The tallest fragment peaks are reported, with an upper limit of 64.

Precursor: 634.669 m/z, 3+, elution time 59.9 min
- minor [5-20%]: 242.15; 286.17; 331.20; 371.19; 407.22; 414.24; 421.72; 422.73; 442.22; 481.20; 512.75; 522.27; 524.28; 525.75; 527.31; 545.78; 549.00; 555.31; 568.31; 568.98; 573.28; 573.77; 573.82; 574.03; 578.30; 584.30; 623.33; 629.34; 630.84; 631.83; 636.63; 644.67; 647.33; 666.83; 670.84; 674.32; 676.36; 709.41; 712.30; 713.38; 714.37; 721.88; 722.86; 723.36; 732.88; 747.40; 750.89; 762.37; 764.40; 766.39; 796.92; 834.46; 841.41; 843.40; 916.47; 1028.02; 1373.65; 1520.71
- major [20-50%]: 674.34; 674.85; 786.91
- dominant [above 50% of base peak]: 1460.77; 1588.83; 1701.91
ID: AELQLSDRELNALTNSK
P(correct): 90%
Chemical formula: C79H136N24O30 | Monoisotopic mass: 1900.9854 Da | Intensity explained: 53% | Cleavages seen: 7 of 16 | Protein's organism: Flavobacterium johnsoniae | Neutral mass: 1900.985 Da | Order not fixed by the main ion series: A1-E2, D7-L10, N11-A12, L13-K17
Ion assignments:
a3	286.17
a4	414.24
b4	442.22
b9-H2O^2+	512.75
a5	527.31
b5	555.31
b10^2+	578.30
y11^2+	630.84
b12^2+	670.84
y12^2+	674.34
y12^2+ 13C	674.85
y13-H2O^2+	721.88
y7	747.40
y13	1460.77
y14	1588.83
y15	1701.91

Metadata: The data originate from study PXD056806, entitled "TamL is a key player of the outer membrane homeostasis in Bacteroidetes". Sample: Flavobacterium johnsoniae. Recorded for this sample: medium: CYE medium. The peptides result from digestion with trypsin. Acquired on timsTOF Pro.